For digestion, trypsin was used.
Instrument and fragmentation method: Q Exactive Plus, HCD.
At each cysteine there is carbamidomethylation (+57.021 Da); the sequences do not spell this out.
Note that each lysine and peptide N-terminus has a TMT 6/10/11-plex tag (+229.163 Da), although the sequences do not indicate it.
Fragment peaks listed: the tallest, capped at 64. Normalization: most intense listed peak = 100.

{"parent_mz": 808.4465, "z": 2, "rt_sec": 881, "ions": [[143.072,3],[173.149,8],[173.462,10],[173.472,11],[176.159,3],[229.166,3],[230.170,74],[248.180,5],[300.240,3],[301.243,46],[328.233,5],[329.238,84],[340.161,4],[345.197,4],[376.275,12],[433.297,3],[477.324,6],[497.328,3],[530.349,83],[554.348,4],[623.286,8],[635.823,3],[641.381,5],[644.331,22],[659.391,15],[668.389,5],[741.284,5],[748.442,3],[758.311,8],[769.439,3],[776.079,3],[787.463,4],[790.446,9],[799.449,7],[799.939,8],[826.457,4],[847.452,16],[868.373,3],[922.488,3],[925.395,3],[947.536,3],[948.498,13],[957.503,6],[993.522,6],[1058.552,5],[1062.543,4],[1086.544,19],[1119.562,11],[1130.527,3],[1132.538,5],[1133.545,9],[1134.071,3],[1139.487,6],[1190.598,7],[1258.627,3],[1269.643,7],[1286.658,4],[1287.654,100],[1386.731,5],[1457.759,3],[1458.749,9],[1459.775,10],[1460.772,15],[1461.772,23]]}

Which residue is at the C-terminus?
K = lysine.

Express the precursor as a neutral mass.
1614.878 Da. Working: subtract the proton mass 1.00728 from the m/z, then multiply by 2.

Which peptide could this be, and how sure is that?
VPAGNTGMEPGK, 0.99

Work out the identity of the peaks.
376.275 -> y1 | 433.297 -> y2 | 530.349 -> y3 | 659.391 -> y4 | 847.452 -> y6 | 948.498 -> y7 | 1062.543 -> y8 | 1119.562 -> y9 | 1190.598 -> y10 | 1287.654 -> y11 | 644.331 -> y11²⁺ | 329.238 -> b1 | 497.328 -> b3 | 554.348 -> b4 | 668.389 -> b5 | 769.439 -> b6 | 826.457 -> b7 | 957.503 -> b8 | 1086.544 -> b9 | 641.381 -> y4-H2O | 1269.643 -> y11-H2O | 635.823 -> y11-NH3²⁺ | 301.243 -> a1 | 1058.552 -> a9 | 799.939 -> precursor-NH3²⁺ | 340.161 -> int PAGN | 230.170 -> tag ion